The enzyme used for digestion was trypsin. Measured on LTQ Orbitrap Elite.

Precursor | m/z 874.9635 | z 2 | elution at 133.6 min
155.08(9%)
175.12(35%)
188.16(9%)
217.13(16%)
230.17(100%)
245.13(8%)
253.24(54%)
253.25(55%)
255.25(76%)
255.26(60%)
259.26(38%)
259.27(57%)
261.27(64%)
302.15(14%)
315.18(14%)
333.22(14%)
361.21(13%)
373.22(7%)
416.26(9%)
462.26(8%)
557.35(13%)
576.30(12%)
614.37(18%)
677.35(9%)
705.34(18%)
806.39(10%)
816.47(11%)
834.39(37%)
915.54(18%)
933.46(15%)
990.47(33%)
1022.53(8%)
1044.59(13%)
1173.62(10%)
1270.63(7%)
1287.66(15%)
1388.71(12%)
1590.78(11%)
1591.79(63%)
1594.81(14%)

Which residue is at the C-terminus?
It is arginine (R).

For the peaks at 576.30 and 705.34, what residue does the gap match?
The two peaks differ by 129.04; this matches glutamate (E), residue mass 129.04.

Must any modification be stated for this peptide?
Yes, it carries a TMT 6/10/11-plex tag on the N-terminus.

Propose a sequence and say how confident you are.
[TMT6plex]-MTNEEVGPFVAGLR
Est. probability: 0.99

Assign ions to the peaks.
ion	m/z
y1	175.12
whole tag	230.17
int. GPF	302.15
a1	333.22
b1	361.21
y4	416.26
b2	462.26
b3	576.30
a4	677.35
b4	705.34
a5	806.39
y8	816.47
b5	834.39
y9	915.54
b6	933.46
b7	990.47
y10	1044.59
y11	1173.62
y12-NH3	1270.63
y12	1287.66
y13	1388.71

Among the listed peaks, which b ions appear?
b1, b2, b3, b4, b5, b6 and b7.

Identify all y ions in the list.
y1, y4, y8, y9, y10, y11, y12 and y13.

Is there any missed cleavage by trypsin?
Missed sites: 0.

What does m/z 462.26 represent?
m/z: 462.26 | Ion: b2 | Description: the first 2 residues (MT), charge 1+